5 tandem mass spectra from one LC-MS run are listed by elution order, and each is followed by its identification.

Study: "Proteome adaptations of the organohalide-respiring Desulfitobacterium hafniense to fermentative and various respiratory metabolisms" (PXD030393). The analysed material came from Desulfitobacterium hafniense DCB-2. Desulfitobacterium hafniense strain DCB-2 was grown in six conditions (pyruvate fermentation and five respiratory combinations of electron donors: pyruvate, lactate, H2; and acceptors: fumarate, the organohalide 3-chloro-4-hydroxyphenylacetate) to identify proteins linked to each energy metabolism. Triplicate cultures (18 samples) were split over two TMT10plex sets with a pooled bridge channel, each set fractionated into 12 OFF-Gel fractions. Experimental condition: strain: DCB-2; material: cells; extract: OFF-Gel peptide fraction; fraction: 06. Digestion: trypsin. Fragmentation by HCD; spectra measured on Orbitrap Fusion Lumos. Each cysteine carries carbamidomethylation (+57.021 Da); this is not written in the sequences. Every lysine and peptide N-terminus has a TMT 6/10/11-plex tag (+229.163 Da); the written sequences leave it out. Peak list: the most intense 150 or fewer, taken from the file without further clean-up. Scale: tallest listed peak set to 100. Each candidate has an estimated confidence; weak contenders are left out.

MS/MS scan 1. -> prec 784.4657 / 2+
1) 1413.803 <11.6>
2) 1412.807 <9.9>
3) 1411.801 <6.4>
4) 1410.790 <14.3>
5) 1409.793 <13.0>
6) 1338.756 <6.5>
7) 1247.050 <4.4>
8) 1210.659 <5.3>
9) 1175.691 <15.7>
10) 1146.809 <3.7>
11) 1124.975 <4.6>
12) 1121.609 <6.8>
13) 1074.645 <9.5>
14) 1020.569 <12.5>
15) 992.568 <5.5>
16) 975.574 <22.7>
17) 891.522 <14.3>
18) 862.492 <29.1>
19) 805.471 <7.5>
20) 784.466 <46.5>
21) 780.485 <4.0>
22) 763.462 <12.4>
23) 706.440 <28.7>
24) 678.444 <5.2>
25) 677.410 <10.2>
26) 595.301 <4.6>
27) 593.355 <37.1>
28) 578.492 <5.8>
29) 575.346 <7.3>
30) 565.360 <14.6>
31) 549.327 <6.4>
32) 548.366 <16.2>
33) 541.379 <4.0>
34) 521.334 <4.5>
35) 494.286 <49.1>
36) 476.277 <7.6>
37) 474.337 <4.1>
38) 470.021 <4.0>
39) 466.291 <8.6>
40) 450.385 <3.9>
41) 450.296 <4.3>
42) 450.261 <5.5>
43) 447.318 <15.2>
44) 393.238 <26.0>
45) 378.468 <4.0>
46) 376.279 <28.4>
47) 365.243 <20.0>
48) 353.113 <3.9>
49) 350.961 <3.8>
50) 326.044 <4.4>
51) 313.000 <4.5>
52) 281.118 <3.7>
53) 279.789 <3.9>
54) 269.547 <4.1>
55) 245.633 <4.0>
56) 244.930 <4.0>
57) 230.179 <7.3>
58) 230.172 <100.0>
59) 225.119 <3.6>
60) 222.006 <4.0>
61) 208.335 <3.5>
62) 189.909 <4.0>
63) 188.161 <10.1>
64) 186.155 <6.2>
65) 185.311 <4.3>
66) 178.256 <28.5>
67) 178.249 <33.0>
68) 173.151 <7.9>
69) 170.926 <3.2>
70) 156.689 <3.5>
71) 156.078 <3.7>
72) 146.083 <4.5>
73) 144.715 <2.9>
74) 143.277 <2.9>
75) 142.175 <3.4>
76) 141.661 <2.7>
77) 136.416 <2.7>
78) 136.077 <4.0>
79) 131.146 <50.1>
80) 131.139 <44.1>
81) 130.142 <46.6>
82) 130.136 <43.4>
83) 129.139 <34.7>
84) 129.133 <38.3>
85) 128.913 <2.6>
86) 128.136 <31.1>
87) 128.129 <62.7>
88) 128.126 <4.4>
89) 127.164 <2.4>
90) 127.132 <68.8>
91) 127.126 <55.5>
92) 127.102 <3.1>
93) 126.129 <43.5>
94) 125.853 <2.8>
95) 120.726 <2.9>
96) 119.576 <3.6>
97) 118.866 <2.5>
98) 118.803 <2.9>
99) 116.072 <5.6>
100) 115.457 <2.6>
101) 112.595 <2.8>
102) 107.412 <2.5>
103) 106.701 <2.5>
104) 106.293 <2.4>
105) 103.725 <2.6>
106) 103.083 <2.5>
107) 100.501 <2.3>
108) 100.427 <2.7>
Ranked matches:
- YTVLGQETAK	99%
Modifications: only the fixed ones
Bonds covered: 9 of 9
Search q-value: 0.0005
Species: Desulfitobacterium hafniense
Annotation: 126.129 tag reporter; 127.126 tag reporter; 127.132 tag reporter; 128.126 tag reporter; 128.129 tag reporter; 128.136 tag reporter; 129.133 tag reporter; 129.139 tag reporter; 130.136 tag reporter; 130.142 tag reporter; 131.139 tag reporter; 131.146 tag reporter; 136.077 Imm-Y; 230.172 tag ion; 365.243 a1; 376.279 y1; 393.238 b1; 447.318 y2; 466.291 a2; 476.277 b2-H2O; 494.286 b2; 548.366 y3; 565.360 a3; 575.346 b3-H2O; 593.355 b3; 677.410 y4; 678.444 a4; 706.440 b4; 763.462 b5; 784.466 precursor^2; 805.471 y5; 862.492 y6; 891.522 b6; 975.574 y7; 992.568 a7; 1020.569 b7; 1074.645 y8; 1121.609 b8; 1175.691 y9

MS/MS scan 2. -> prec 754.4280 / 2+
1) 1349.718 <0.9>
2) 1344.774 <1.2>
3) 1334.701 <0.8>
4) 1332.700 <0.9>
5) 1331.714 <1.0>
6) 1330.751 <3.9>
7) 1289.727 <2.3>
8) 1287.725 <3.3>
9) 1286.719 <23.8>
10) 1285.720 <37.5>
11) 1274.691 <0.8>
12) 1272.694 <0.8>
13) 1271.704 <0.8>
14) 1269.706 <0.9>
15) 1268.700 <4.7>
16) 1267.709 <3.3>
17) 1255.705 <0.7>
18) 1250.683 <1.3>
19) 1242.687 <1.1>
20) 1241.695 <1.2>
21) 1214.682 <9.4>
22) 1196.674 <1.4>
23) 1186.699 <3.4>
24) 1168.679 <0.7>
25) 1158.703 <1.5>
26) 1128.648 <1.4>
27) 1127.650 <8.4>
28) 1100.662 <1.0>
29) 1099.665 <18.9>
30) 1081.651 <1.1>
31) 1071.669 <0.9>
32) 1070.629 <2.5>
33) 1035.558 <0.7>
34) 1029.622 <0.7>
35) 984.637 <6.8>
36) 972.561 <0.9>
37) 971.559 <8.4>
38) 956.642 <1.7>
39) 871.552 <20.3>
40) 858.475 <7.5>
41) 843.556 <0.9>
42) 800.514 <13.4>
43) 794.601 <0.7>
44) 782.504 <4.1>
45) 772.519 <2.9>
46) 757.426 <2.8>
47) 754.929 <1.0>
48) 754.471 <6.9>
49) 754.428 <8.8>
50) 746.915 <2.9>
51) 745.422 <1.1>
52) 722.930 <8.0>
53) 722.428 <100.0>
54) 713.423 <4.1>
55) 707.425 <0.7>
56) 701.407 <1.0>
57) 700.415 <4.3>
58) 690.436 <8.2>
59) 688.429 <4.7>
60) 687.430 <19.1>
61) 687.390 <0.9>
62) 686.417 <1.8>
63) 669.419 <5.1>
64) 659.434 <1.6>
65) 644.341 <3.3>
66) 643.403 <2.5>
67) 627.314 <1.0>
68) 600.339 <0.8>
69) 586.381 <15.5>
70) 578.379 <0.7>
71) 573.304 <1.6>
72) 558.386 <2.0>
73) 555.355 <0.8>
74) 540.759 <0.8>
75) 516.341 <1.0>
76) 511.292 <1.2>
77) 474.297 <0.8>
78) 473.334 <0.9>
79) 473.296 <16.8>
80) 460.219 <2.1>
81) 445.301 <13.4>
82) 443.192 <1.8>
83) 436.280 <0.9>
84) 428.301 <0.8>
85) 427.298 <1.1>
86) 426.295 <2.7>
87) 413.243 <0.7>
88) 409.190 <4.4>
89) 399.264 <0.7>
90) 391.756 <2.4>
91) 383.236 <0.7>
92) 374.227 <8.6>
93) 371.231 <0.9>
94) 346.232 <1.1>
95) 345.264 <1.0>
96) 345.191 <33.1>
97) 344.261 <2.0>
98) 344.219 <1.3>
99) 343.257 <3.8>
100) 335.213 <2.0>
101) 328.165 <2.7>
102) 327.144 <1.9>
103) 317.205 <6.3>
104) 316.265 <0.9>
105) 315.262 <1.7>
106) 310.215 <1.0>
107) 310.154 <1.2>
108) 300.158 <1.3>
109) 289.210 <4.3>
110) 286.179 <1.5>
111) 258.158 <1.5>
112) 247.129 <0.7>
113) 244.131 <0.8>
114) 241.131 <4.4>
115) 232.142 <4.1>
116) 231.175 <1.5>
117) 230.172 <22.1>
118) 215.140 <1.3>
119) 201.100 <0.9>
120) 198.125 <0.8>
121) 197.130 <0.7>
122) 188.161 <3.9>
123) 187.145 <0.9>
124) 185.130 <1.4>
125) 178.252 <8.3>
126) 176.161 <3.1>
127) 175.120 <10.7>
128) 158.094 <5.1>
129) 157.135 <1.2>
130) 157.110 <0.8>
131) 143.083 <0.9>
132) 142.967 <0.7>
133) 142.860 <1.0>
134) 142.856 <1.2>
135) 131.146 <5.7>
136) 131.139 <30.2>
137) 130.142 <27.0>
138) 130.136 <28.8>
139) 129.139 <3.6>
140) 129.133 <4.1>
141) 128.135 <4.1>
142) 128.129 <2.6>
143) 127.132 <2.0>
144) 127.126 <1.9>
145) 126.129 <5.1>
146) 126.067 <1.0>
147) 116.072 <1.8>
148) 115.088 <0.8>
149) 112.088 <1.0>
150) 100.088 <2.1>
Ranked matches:
- SGVLTLALDSM[Oxidation]R	99%
Modifications: oxidation on M11
Bonds covered: 11 of 11
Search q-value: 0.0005
Species: Desulfitobacterium hafniense
Annotation: 112.088 Imm-R-NH3; 126.129 tag reporter; 127.126 tag reporter; 127.132 tag reporter; 128.129 tag reporter; 128.135 tag reporter; 129.133 tag reporter; 129.139 tag reporter; 130.136 tag reporter; 130.142 tag reporter; 131.139 tag reporter; 131.146 tag reporter; 157.110 y1-H2O; 158.094 y1-NH3; 175.120 y1; 230.172 tag ion; 231.175 tag ion isotope; 258.158 y2-CH4SO; 286.179 int(TLA); 289.210 a1; 300.158 int(ALD); 317.205 b1; 345.191 y3-CH4SO; 346.232 a2; 371.231 int(GVLT); 374.227 b2; 399.264 int(LTLA); 409.190 y3; 413.243 int(LALD); 427.298 int(VLTL); 445.301 a3; 460.219 y4-CH4SO; 473.296 b3; 474.297 b3 isotope; 558.386 a4; 573.304 y5-CH4SO; 586.381 b4; 644.341 y6-CH4SO; 659.434 a5; 669.419 b5-H2O; 687.430 b5; 688.429 b5 isotope; 722.428 precursor-CH4SO^2; 722.930 precursor-CH4SO^2 isotope; 745.422 precursor-H2O^2; 754.428 precursor^2; 754.929 precursor^2 isotope; 757.426 y7-CH4SO; 772.519 a6; 782.504 b6-H2O; 800.514 b6; 843.556 a7; 858.475 y8-CH4SO; 871.552 b7; 956.642 a8; 971.559 y9-CH4SO; 972.561 y9-CH4SO isotope; 984.637 b8; 1035.558 y9; 1070.629 y10-CH4SO; 1071.669 a9; 1081.651 b9-H2O; 1099.665 b9; 1100.662 b9 isotope; 1127.650 y11-CH4SO; 1128.648 y11-CH4SO isotope; 1158.703 a10; 1168.679 b10-H2O; 1186.699 b10

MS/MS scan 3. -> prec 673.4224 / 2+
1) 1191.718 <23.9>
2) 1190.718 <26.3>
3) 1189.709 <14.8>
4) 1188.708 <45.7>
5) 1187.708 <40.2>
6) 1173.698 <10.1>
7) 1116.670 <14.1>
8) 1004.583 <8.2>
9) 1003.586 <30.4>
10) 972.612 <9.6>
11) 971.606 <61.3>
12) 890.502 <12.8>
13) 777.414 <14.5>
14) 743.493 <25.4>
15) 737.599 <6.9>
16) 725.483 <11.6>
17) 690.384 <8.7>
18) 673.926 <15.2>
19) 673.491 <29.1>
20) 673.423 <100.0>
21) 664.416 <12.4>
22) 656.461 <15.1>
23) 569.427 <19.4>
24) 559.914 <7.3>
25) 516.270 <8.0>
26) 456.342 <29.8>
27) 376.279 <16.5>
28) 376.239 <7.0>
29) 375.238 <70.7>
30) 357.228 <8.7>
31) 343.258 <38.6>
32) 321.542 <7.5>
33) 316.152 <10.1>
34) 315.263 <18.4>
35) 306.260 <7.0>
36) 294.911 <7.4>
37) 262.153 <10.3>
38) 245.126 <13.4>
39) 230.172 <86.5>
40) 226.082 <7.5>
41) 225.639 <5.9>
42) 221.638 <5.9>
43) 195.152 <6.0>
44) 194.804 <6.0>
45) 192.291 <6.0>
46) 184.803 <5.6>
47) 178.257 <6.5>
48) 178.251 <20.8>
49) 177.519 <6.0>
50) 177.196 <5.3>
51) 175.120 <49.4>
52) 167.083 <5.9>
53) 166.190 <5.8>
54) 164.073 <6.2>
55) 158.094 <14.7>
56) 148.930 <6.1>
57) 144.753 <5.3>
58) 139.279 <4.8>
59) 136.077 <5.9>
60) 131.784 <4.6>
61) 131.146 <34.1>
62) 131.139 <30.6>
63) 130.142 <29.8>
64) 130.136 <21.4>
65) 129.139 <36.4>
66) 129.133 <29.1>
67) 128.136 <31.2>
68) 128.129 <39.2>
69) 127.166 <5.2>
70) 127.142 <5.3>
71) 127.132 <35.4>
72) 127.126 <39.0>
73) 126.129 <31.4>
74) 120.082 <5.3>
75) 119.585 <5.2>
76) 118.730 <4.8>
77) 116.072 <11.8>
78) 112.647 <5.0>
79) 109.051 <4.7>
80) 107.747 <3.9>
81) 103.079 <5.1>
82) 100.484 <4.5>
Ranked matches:
- LLLSSLDISR	99%
Modifications: only the fixed ones
Bonds covered: 8 of 9
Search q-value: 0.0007
Species: Desulfitobacterium hafniense
Annotation: 126.129 tag reporter; 127.126 tag reporter; 127.132 tag reporter; 128.129 tag reporter; 128.136 tag reporter; 129.133 tag reporter; 129.139 tag reporter; 130.136 tag reporter; 130.142 tag reporter; 131.139 tag reporter; 131.146 tag reporter; 158.094 y1-NH3; 175.120 y1; 230.172 tag ion; 245.126 y2-NH3; 262.153 y2; 315.263 a1; 316.152 int(SLD); 343.258 b1; 357.228 y3-H2O; 375.238 y3; 376.239 y3 isotope; 456.342 b2; 569.427 b3; 656.461 b4; 664.416 precursor-H2O^2; 673.423 precursor^2; 673.926 precursor^2 isotope; 690.384 y6; 725.483 b5-H2O; 743.493 b5; 777.414 y7; 890.502 y8; 971.606 b7; 972.612 b7 isotope; 1003.586 y9; 1004.583 y9 isotope

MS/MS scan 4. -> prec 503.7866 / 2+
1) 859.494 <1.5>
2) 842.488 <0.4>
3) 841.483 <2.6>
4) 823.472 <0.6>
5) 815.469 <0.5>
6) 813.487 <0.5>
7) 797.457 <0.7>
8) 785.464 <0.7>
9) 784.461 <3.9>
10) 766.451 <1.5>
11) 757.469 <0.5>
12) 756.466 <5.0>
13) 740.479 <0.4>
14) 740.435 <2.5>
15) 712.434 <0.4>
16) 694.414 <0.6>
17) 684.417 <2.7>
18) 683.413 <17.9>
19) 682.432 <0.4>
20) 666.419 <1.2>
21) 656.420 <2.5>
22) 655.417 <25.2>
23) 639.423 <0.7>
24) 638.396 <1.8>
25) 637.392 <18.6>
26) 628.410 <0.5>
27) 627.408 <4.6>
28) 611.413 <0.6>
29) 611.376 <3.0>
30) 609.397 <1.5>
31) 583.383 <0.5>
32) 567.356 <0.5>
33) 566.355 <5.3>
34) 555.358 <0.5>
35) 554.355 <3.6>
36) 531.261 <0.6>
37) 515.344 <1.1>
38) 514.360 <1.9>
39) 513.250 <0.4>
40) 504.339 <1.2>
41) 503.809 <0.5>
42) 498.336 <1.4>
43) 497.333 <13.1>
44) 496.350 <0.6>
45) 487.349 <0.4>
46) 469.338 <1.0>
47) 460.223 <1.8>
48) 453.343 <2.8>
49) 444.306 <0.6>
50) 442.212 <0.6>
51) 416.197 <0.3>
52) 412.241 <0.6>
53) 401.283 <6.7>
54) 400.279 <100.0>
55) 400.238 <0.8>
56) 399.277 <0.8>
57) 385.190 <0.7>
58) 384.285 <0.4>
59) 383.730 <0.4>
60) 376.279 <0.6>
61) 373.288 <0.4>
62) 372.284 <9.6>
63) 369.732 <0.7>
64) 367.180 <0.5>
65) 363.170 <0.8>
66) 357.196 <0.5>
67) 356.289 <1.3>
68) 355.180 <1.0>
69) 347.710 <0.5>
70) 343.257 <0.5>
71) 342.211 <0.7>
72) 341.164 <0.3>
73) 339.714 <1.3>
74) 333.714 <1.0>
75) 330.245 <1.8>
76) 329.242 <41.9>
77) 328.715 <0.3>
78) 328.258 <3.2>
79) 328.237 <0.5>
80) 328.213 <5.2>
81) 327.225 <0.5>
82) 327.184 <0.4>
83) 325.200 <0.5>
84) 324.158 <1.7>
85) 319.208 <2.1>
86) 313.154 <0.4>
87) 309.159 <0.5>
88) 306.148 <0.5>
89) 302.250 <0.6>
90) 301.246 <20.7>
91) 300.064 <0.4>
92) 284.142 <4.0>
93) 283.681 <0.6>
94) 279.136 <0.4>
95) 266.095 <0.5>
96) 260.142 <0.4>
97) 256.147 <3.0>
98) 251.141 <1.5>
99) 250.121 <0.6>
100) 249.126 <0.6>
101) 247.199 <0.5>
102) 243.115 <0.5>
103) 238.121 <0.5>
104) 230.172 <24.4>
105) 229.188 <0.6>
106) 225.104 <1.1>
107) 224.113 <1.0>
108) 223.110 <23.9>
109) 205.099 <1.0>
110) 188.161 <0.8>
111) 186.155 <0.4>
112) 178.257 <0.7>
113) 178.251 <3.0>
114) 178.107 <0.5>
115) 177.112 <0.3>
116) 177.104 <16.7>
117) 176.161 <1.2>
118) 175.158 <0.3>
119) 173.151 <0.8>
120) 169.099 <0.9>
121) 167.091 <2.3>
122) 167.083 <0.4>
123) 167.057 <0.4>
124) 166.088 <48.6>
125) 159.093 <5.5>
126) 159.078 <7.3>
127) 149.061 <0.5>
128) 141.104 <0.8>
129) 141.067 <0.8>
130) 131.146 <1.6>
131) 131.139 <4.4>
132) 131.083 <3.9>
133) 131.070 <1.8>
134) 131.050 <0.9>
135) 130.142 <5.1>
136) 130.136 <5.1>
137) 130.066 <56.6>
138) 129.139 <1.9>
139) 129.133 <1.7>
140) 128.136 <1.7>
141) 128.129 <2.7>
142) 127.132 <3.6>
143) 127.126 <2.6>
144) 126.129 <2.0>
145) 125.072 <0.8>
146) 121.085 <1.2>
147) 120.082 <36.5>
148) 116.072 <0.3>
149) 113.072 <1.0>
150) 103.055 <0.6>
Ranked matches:
- VAPWTGF	98%
Modifications: only the fixed ones
Bonds covered: 6 of 6
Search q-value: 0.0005
Species: Desulfitobacterium hafniense
Annotation: 120.082 Imm-F; 121.085 Imm-F isotope; 126.129 tag reporter; 127.126 tag reporter; 127.132 tag reporter; 128.129 tag reporter; 128.136 tag reporter; 129.133 tag reporter; 129.139 tag reporter; 130.136 tag reporter; 130.142 tag reporter; 131.083 int(TG-CO); 131.139 tag reporter; 131.146 tag reporter; 141.067 int(TG-H2O); 141.104 int(AP-CO); 159.078 int(TG); 159.093 Imm-W; 166.088 y1; 167.091 y1 isotope; 169.099 int(AP); 205.099 y2-H2O; 223.110 y2; 224.113 y2 isotope; 230.172 tag ion; 256.147 int(PW-CO); 284.142 int(PW); 301.246 a1; 302.250 a1 isotope; 306.148 y3-H2O; 324.158 y3; 329.242 b1; 330.245 b1 isotope; 355.180 int(APW); 367.180 int(PWT-H2O); 372.284 a2; 373.288 a2 isotope; 385.190 int(PWT); 400.279 b2; 401.283 b2 isotope; 442.212 int(PWTG); 469.338 a3; 497.333 b3; 498.336 b3 isotope; 655.417 a4; 656.420 a4 isotope; 683.413 b4; 684.417 b4 isotope; 756.466 a5; 757.469 a5 isotope; 766.451 b5-H2O; 784.461 b5; 785.464 b5 isotope; 813.487 a6; 823.472 b6-H2O; 841.483 b6; 842.488 b6 isotope

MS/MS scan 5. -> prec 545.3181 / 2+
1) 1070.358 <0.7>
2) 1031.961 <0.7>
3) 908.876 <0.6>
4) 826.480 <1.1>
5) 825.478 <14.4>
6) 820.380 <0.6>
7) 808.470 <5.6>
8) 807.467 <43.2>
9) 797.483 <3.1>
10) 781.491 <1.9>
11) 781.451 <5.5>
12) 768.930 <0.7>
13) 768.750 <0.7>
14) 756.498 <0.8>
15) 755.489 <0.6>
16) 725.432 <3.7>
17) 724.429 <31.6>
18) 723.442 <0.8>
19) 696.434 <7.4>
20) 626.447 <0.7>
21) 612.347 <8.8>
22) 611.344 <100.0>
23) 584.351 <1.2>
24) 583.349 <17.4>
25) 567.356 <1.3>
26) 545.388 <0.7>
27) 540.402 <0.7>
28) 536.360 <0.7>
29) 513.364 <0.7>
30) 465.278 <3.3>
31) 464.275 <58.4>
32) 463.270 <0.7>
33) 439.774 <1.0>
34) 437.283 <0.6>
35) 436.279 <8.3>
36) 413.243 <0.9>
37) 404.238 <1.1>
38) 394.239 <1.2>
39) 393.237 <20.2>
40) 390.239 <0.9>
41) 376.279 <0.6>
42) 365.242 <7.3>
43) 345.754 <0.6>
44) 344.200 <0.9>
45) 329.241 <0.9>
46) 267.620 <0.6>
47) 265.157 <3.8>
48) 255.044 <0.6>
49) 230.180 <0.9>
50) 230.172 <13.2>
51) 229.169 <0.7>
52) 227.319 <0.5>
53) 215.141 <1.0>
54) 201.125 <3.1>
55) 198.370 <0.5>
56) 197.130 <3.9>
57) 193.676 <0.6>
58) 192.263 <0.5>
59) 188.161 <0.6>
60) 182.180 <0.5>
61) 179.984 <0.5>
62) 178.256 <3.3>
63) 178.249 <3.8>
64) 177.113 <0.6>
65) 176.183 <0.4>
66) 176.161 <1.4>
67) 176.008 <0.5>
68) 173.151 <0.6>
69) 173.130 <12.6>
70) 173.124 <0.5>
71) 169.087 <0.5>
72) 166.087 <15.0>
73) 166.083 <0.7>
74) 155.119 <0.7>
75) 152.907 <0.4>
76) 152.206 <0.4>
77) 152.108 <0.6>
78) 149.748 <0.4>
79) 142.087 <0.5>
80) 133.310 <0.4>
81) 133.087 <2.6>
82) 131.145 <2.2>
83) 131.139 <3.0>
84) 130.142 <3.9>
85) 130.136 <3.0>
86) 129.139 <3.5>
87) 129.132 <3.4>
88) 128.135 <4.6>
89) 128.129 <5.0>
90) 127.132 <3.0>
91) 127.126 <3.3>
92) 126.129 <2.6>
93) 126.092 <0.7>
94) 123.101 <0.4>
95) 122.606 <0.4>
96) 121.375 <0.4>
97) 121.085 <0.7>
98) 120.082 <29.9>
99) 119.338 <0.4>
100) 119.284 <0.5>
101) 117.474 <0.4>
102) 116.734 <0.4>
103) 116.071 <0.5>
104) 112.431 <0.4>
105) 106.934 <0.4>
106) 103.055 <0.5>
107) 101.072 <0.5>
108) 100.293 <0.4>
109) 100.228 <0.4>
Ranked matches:
- YAFITVF	99%
Modifications: only the fixed ones
Bonds covered: 6 of 6
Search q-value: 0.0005
Species: Desulfitobacterium hafniense
Annotation: 120.082 Imm-F; 121.085 Imm-F isotope; 126.129 tag reporter; 127.126 tag reporter; 127.132 tag reporter; 128.129 tag reporter; 128.135 tag reporter; 129.132 tag reporter; 129.139 tag reporter; 130.136 tag reporter; 130.142 tag reporter; 131.139 tag reporter; 131.145 tag reporter; 166.087 y1; 173.130 int(TV-CO); 197.130 int(IT-H2O); 201.125 int(TV); 215.141 int(IT); 230.172 tag ion; 265.157 y2; 365.242 a1; 393.237 b1; 394.239 b1 isotope; 436.279 a2; 437.283 a2 isotope; 464.275 b2; 465.278 b2 isotope; 583.349 a3; 584.351 a3 isotope; 611.344 b3; 612.347 b3 isotope; 696.434 a4; 724.429 b4; 725.432 b4 isotope; 797.483 a5; 807.467 b5-H2O; 808.470 b5-H2O isotope; 825.478 b5; 826.480 b5 isotope